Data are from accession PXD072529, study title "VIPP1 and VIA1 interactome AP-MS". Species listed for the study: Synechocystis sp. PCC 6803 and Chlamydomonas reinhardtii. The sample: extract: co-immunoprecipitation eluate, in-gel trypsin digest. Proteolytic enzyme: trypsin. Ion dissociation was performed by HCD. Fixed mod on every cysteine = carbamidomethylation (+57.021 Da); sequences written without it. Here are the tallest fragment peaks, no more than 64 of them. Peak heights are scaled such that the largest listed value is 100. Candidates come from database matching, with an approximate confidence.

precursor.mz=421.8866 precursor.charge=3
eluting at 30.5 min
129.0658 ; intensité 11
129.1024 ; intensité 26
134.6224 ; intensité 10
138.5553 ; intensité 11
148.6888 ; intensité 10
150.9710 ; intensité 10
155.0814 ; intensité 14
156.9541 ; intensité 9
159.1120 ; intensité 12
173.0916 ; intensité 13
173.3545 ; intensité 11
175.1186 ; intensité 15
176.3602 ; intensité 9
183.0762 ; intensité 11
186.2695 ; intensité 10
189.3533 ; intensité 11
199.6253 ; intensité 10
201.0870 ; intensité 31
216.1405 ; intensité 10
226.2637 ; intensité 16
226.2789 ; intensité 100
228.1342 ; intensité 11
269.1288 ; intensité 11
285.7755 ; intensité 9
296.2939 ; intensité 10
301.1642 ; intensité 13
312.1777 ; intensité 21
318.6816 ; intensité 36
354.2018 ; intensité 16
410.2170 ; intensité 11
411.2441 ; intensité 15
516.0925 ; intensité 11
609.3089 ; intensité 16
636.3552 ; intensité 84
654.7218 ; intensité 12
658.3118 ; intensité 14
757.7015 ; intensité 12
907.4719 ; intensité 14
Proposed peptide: AGVEAEAPQVHR - confident
Mods: none | Formula: C53H86N18O18 | Explained intensity: 33% | Bond coverage: 8 of 11 | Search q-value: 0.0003 | Source protein: Small ribosomal subunit protein uS10 domain-containing protein (CHLRE_16g660150v5, A0A2K3CTK0) | Residues: 10-21 | Taxon: Chlamydomonas reinhardtii | Measured neutral mass: 1262.638 Da
Peak assignments: b2 at 129.0658, y1 at 175.1186, b3 at 228.1342, y2 at 312.1777, y5++ at 318.6816, y6++ at 354.2018, y3 at 411.2441, y5 at 636.3552, y8 at 907.4719